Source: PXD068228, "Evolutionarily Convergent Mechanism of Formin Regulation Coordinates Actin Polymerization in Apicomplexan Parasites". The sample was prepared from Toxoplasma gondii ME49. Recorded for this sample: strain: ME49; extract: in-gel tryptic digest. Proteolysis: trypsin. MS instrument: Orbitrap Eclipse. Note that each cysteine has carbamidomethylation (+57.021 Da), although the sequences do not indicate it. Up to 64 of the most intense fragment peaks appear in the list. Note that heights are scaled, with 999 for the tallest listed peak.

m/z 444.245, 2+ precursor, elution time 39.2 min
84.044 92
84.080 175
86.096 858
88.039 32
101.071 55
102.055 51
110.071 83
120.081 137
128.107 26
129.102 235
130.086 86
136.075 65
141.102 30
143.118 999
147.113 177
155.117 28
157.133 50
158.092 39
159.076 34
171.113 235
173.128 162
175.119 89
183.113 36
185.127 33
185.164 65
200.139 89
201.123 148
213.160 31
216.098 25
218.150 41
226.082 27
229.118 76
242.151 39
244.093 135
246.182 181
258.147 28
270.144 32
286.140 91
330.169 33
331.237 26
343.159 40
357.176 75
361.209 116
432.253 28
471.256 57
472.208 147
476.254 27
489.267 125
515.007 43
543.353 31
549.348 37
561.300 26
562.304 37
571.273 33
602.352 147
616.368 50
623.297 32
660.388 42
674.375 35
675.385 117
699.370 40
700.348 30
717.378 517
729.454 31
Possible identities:
* GLDIQDVK, probability 99%
Modifications: none
Explained intensity: 74%
Backbone bonds with an ion: 6 of 7
Protein: RNA helicase (TGME49_313240, S8EUA0)
Species: Toxoplasma gondii
Precursor neutral mass: 886.475 Da
Residues whose order the peaks leave open: G1-L2
Peak labels:
143.118 a2
86.096 imm L/I
717.378 y6
171.113 b2
129.102 y1-H2O
246.182 y2
147.113 y1
84.080 imm K-NH3
201.123 internal LD-CO
472.208 internal DIQD
602.352 y5
244.093 internal QD
489.267 y4
361.209 y3
84.044 imm Q-NH3
286.140 b3
130.086 y1-NH3
229.118 internal LD
357.176 internal DIQ
471.256 y4-H2O
101.071 imm Q
343.159 internal QDV
699.370 y6-H2O
242.151 internal IQ
88.039 imm D
700.348 y6-NH3
258.147 a3
216.098 internal QD-CO